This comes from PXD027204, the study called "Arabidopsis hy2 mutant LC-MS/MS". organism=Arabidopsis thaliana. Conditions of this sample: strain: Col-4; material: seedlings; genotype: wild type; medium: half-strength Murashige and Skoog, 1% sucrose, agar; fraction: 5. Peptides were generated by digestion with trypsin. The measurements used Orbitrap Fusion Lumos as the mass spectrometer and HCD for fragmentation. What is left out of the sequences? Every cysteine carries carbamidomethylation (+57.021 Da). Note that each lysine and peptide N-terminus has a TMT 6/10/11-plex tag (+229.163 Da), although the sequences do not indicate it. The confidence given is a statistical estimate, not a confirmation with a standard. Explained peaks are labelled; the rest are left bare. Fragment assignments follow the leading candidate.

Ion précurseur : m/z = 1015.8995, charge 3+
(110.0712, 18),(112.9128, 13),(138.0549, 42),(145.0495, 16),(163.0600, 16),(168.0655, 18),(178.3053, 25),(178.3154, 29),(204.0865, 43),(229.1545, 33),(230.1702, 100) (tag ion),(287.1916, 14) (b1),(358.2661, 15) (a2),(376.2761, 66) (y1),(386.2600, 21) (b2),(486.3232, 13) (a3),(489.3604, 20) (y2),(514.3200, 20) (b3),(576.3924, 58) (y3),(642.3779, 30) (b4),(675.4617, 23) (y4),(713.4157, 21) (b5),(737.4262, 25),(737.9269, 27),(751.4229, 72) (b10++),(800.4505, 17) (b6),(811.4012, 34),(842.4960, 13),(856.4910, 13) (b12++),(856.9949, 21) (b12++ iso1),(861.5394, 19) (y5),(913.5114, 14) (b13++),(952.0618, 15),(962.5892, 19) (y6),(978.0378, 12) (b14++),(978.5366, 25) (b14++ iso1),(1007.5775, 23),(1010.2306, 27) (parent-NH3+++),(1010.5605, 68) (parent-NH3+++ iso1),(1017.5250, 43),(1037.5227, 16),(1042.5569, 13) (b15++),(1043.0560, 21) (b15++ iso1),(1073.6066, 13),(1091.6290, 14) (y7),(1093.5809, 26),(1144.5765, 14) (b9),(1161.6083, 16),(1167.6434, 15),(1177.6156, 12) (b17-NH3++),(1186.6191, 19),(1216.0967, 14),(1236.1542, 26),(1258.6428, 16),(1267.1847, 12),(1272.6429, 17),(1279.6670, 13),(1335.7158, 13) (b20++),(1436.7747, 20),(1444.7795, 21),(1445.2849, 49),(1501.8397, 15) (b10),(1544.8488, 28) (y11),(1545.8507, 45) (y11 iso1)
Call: GVQQASTDQKPINEETWVSLK, 99%
Mods: only the fixed ones; Elemental formula: C126[13C]12H224N31[15N]3O42; Calculated mass: 3044.6751 Da; Mass error: +0.5 ppm; Explained intensity: 55%; Bonds covered: 17 of 20; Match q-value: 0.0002; Measured neutral mass: 3044.677 Da